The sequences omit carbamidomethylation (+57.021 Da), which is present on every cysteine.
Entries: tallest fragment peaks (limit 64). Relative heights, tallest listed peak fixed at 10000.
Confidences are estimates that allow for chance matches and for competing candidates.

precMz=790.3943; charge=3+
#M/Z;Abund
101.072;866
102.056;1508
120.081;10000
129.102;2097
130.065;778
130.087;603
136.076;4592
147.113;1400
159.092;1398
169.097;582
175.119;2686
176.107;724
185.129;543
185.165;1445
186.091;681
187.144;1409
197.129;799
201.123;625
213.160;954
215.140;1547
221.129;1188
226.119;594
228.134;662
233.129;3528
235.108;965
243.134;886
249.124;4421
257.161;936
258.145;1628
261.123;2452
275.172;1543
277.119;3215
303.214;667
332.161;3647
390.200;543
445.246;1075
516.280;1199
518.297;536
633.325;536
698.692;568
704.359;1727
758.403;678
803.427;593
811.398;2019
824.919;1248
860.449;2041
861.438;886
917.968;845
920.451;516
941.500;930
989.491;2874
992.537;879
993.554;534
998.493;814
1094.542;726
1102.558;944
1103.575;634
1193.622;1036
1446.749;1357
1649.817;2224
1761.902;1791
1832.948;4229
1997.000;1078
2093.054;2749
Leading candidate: FEPYALAMSSGLLEGVADKDQK
Est. probability: 99%
Not ruled out: none
Formula: C105H165N25O35S; Calculated mass: 2368.1621 Da; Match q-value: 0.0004
Ions assigned: 147.113 y1, 275.172 y2, 390.200 y3, 518.297 y4, 633.325 y5, 704.359 y6, 803.427 y7, 860.449 y8, 989.491 y9, 1446.749 y14, 824.919 y16++, 1761.902 y17, 1832.948 y18, 2093.054 y20, 277.119 b2, 129.102 y1-H2O, 130.087 y1-NH3, 257.161 y2-H2O, 258.145 y2-NH3, 249.124 a2, 185.129 int. AL, 215.140 int. LE-CO, 228.134 int. GVA, 233.129 int. PY-CO, 235.108 int. YA, 243.134 int. LE, 261.123 int. PY, 332.161 int. PYA, 445.246 int. PYAL, 516.280 int. PYALA, 101.072 imm Q, 102.056 imm E, 120.081 imm F, 136.076 imm Y

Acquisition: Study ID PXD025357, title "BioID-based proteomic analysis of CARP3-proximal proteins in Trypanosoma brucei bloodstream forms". The sample was sourced from Trypanosoma brucei. Sample details: material: cells; time: bloodstream form. Cleaved with trypsin. Source instrument: Q Exactive. Note that fragments of known charge are reported as if singly charged.